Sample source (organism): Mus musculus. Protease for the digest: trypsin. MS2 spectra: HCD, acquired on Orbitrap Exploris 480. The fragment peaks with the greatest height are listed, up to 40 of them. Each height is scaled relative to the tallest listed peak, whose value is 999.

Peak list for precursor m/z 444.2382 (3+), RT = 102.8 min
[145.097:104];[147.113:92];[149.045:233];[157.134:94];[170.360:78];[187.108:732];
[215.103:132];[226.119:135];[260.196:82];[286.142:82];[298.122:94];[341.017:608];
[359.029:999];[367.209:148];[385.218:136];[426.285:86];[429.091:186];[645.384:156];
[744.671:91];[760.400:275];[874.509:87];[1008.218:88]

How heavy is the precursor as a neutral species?
With 1.00728 as the proton mass, (m/z − 1.00728) × 3 = 1329.693 Da.

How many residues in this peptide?
It has 12 residues.

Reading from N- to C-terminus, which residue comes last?
Lysine, written K.

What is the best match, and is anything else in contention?
DVATALDFLHTK (confidence 0.99)

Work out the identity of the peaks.
147.113 (y1), 385.218 (y3), 645.384 (y5), 760.400 (y6), 215.103 (b2), 286.142 (b3), 367.209 (y3-H2O), 187.108 (a2)

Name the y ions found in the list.
y1, y3, y5 and y6.

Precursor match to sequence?
The calculated m/z is 444.2382, so the error is -0.1 ppm.